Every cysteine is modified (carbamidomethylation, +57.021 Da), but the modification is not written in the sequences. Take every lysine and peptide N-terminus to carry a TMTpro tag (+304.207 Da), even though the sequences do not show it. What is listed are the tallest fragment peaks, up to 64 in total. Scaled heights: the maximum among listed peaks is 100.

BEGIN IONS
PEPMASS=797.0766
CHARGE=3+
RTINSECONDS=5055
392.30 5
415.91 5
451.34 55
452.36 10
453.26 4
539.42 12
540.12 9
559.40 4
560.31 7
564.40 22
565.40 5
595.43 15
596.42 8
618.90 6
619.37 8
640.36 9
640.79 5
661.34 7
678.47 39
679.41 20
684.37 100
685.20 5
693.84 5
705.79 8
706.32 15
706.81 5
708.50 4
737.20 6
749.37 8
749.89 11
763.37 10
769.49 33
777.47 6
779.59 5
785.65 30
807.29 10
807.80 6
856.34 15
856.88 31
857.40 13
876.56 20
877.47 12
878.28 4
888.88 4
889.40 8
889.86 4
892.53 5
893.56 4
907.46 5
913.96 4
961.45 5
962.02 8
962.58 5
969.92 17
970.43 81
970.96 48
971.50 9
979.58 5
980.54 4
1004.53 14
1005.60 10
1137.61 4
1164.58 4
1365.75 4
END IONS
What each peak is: 392.30: a1; 451.34: y1; 452.36: y1 iso1; 564.40: y2; 565.40: y2 iso1; 640.36: b8++; 678.47: y3; 679.41: y3 iso1; 684.37: y9-H2O++; 706.32: b9++; 749.37: b10++; 763.37: b4; 777.47: y4; 807.29: b11++; 856.88: b12++; 876.56: b5; 877.47: b5 iso1; 892.53: y5; 970.43: b14++; 979.58: y6; 980.54: y6 iso1; 1004.53: b6; 1005.60: b6 iso1; 1164.58: b7
Plausible peptides:
* DLTEIQCDMSDVNLK: confident
PTMs: only the fixed ones | Precursor mass error: -3.4 ppm | Matched intensity: 58% | Bond coverage: 11 of 14 | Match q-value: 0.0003 | Protein: Microtubule-actin cross-linking factor 1, isoforms 1/2/3/4/5 (MACF1, Q9UPN3) | Protein positions: 4431-4445 | Observed mass: 2388.208 Da

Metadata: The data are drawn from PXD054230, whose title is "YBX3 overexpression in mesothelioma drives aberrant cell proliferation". The sample was sourced from Homo sapiens. Sample conditions: material: cultured cells; mixed conditions: mesothelioma patient-derived cell lines 7T, 8T, 13T and healthy primary control cells. The protease here was trypsin. Mass spectrometer: Orbitrap Fusion Lumos. Fragmentation method: CID. Fragments were measured at unit resolution, so match them within 0.5 m/z.